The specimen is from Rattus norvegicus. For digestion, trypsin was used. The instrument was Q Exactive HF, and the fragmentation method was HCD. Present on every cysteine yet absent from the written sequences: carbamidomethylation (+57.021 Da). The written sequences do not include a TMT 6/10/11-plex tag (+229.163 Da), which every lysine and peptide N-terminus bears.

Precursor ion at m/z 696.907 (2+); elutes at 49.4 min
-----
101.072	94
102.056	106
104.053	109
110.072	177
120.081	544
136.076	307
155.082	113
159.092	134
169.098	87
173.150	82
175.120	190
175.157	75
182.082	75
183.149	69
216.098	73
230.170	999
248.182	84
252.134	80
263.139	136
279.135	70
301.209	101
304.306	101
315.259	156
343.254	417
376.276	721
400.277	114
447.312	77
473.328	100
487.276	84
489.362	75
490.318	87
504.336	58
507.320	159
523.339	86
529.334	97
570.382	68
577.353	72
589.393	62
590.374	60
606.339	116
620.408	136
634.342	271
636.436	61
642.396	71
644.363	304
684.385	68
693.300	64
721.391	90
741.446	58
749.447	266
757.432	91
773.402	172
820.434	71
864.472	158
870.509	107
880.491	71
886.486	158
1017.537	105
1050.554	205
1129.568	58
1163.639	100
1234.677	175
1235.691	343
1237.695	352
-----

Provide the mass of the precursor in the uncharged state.
Computed: 1391.799 Da. Method: (m/z − 1.00728) × 2.

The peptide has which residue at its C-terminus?
The residue is lysine (K).

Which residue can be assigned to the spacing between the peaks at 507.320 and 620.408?
Peak-to-peak difference 113.088; matches leucine or isoleucine (L/I), residue mass 113.084.

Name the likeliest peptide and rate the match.
* LWDELMK - 90%
* LWDEIMK - 10%
I/L variants: identical fragment masses.

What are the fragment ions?
m/z 230.17: cleaved tag
m/z 376.28: y1
m/z 343.25: b1
m/z 644.36: b3
m/z 749.45: y4
m/z 1050.55: y6
m/z 773.40: b4
m/z 507.32: y2
m/z 886.49: b5
m/z 864.47: y5
m/z 315.26: a1
m/z 620.41: y3
m/z 159.09: imm(W)
m/z 104.05: imm(M)
m/z 102.06: imm(E)
m/z 1017.54: b6
m/z 529.33: b2

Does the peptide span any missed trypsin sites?
None.

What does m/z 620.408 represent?
The peak at m/z 620.408 is y3: the last 3 residues (LMK), charge 1+.

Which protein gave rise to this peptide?
Leucine-rich repeat-containing protein 41 (Lrrc41, Q5M9H1), residues 106 to 112; number of other genes with the same peptide: 3.